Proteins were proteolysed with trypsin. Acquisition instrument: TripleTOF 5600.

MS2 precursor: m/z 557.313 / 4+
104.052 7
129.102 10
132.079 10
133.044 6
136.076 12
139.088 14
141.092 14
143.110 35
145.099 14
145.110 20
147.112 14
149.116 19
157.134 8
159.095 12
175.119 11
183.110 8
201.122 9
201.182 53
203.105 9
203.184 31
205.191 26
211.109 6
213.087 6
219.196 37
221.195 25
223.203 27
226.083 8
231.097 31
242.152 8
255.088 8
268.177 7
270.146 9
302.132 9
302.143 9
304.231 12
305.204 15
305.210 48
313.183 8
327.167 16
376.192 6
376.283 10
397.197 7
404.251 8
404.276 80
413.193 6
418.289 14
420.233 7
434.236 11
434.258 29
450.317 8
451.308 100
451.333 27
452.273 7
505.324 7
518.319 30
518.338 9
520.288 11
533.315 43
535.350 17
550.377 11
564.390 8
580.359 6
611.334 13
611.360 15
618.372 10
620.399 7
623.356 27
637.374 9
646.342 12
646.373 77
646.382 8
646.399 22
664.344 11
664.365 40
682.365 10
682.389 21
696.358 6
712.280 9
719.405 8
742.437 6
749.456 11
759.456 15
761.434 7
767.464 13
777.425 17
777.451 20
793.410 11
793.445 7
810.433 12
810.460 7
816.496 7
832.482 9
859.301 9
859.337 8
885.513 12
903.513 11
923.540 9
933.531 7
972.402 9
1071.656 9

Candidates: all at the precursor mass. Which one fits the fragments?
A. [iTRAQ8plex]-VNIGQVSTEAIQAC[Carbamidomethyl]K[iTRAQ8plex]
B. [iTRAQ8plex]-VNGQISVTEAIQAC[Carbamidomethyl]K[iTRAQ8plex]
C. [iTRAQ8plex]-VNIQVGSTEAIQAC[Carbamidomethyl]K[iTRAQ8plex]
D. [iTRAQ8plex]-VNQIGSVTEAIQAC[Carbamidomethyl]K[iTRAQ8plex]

[iTRAQ8plex]-VNQIGSVTEAIQAC[Carbamidomethyl]K[iTRAQ8plex] (D).

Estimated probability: 0.99
Marked peaks:
133.04: Imm-C(cam)
305.21: cleaved tag
376.28: a1
404.28: b1
518.32: b2
611.36: y2
646.38: b3
682.39: y3
742.44: b4-NH3
759.46: b4
793.41: y4-NH3
810.43: y4
816.50: b5
885.51: b6-H2O
903.51: b6
923.54: y5